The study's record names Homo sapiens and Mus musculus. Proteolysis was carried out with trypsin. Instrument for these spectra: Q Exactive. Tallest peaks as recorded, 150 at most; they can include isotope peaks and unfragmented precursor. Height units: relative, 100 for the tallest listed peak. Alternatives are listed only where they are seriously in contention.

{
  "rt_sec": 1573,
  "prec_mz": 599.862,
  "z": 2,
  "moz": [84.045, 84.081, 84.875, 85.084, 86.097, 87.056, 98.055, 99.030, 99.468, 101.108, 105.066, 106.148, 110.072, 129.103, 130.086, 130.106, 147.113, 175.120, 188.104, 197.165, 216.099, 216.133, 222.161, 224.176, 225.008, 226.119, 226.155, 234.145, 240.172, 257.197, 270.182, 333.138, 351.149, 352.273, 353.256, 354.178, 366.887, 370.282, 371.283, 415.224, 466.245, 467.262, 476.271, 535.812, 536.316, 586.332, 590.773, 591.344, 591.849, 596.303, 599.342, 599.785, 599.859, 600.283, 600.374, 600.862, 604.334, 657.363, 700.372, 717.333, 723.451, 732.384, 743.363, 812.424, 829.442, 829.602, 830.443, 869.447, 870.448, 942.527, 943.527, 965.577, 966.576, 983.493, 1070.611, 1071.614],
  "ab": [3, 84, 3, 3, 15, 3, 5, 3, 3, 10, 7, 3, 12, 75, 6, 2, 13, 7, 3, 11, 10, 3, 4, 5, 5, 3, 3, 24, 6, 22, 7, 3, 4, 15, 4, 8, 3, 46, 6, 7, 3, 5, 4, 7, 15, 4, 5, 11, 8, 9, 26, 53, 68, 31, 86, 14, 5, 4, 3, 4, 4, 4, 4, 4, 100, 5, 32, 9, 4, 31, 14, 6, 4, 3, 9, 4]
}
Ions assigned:
  147.113 y1
  234.145 y2
  476.271 y4
  604.334 y5
  732.384 y6
  829.442 y7
  415.224 y7(2+)
  942.527 y8
  1070.611 y9
  535.812 y9(2+)
  257.197 b2
  370.282 b3
  723.451 b6
  965.577 b8
  129.103 y1-18
  130.086 y1-17
  216.133 y2-18
  240.172 b2-17
  352.273 b3-18
  353.256 b3-17
  101.108 a1
  591.344 p-17(2+)
  599.859 p(2+)
  226.119 internal-PQ
  354.178 internal-PQQ
  467.262 internal-IPQQ
  596.303 internal-PQQLE
  84.045 imm(E-18)
  84.081 imm(K-17)
  86.097 imm(L/I)
  85.084 imm(K-17) M+1
  130.106 y1-18 M+1
  371.283 b3 M+1
  591.849 p-17(2+) M+1
  830.443 y7 M+1
  943.527 y8 M+1
  966.576 b8 M+1
  1071.614 y9 M+1
Call: KKIPQQLESK (99%)
Matched intensity: 64%
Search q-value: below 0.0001
Order not shown by the fragments: L7-E8